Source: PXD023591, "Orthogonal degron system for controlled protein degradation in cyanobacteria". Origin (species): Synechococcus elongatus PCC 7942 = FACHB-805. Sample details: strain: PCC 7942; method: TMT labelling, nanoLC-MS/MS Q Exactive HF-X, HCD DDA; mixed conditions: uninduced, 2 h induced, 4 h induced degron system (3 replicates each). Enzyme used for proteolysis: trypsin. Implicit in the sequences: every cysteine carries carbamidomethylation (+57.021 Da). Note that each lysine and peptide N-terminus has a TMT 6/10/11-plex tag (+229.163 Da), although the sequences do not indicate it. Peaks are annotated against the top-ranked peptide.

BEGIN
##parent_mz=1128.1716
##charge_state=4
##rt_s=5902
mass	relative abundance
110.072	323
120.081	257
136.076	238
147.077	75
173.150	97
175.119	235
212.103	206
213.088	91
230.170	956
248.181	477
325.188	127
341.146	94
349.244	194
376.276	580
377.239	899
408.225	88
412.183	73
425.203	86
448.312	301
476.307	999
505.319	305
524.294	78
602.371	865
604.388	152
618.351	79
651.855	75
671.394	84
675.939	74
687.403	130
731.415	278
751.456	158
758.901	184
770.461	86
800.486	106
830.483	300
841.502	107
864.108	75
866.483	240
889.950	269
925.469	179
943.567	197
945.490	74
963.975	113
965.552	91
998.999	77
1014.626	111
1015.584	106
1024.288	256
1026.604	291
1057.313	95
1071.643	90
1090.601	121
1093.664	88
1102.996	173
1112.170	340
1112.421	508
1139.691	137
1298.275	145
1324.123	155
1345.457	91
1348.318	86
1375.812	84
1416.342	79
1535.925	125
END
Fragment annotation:
376.276	y1 +K
505.319	y2 +E
602.371	y3 +P
731.415	y4 +E
830.483	y5 +V
943.567	y6 +I
1090.601	y7 +M(+15.99)
1345.457	y32^3+
377.239	b1 +F
476.307	b2 +V
687.403	b4 +PN
800.486	b5 +I
1014.626	b7 +TI
1071.643	b8 +G
1535.925	b24^2+
1024.288	b24^3+
1057.313	b25^3+ +V
1102.996	b26^3+ +H
1026.604	y7-CH4SO
1139.691	y8-CH4SO
1375.812	y10-CH4SO
349.244	a1
448.312	a2
1112.170	parent-CH4SO^4+
212.103	int(PN)
325.188	int(PNI)
110.072	immonium H
120.081	immonium F
230.170	intact tag
1112.421	parent-CH4SO^4+ iso1
Call: FVPNITIGPLIVEALRPVTQKPLDVHLM(+15.99)IVEPEK
Conf.: 90%
Chemical formula: C201[13C]12H353N46[15N]3O54S
Precursor error: +3.5 ppm
Share of listed intensity explained: 68%
Backbone bonds with an ion: 16 of 33
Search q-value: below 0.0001
Precursor neutral mass: 4508.657 Da